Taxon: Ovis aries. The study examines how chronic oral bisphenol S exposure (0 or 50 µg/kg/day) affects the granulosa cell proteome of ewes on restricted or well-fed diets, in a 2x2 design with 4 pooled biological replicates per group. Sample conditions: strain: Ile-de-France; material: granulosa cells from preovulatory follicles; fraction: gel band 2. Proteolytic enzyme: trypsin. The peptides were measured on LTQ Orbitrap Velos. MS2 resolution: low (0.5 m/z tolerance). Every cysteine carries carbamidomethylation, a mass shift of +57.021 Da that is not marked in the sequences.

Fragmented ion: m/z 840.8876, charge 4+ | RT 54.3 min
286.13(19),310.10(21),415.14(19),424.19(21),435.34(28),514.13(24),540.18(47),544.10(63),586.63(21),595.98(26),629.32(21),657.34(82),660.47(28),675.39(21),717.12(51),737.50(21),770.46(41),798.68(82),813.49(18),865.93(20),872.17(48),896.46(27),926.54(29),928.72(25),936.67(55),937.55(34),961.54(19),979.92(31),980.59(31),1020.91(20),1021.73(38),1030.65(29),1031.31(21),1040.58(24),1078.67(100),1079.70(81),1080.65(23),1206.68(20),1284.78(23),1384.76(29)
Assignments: no ion series assigned
Peptide call: unidentified
Observed mass: 3359.521 Da